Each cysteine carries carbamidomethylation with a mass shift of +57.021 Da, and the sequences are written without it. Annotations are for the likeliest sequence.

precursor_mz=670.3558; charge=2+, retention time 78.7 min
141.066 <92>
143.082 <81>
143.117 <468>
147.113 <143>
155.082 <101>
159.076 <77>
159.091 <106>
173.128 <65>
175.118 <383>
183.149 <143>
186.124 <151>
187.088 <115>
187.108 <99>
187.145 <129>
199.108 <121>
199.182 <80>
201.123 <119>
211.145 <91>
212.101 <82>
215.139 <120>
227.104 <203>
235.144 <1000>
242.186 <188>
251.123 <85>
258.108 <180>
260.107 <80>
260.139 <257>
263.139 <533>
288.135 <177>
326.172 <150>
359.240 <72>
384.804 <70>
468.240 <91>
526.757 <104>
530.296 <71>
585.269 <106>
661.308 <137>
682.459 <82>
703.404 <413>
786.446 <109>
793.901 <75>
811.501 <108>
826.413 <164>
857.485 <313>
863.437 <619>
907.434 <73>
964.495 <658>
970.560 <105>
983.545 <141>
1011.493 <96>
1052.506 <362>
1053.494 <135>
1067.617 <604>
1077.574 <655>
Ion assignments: 175.118 = y1+ +R | 359.240 = y3+ +LA | 703.404 = y7+ | 863.437 = y8+ +C | 964.495 = y9+ +T | 1077.574 = y10+ +L | 263.139 = b2+ +YV | 235.144 = a2+
Rank 1: YVLTCGSSLLAR
Reliability: 0.99
Could also be: none in contention
Mods: only the fixed ones | Molecular formula: C58H98N16O18S | Monoisotopic mass: 1338.6966 Da | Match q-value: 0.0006 | From protein: Rhodanese-related sulfurtransferase (Rmet_2215, Q1LL82) | Taxon: Cupriavidus metallidurans | Order not shown by the fragments: Y1-V2, G6-L9, L10-A11

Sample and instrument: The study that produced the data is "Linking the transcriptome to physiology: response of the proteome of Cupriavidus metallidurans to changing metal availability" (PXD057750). Taxonomy: Cupriavidus metallidurans CH34. Conditions of this sample: medium: Tris-buffered mineral salt medium with sodium gluconate. Digestion of the proteins employed trypsin. The instrument was Orbitrap Exploris 480, and the fragmentation method was HCD.